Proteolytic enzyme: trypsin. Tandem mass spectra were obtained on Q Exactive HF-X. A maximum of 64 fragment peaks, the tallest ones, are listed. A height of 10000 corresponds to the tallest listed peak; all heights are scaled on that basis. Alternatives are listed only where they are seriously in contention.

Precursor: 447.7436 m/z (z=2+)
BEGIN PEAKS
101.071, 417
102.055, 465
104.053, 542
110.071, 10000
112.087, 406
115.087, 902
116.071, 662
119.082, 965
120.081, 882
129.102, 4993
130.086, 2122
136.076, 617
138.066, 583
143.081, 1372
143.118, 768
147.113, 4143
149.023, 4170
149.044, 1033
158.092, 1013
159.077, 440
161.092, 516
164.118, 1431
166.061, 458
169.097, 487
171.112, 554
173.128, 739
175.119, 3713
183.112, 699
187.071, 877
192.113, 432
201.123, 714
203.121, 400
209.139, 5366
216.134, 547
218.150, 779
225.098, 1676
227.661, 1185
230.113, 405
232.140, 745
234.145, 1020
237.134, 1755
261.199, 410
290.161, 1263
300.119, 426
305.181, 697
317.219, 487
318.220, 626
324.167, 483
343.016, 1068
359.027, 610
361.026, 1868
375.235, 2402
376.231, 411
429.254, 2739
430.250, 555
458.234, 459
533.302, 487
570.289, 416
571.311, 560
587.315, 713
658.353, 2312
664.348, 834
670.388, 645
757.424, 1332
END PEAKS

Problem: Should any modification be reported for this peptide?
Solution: The answer is no.

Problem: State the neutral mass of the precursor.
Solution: 893.473 Da; that is (m/z − 1.00728) times 2.

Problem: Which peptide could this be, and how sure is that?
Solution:
1. HVAPDSIR: 99%

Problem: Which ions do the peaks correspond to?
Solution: 110.071 imm H; 112.087 imm R-NH3; 158.092 y1-NH3; 175.119 y1; 209.139 a2; 237.134 b2; 290.161 b3-H2O; 300.119 internal-PDS; 375.235 y3; 570.289 y5-NH3; 587.315 y5; 658.353 y6; 757.424 y7

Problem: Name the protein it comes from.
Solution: Nucleoside diphosphate kinase 6 (NME6, O75414), residues 109 to 116.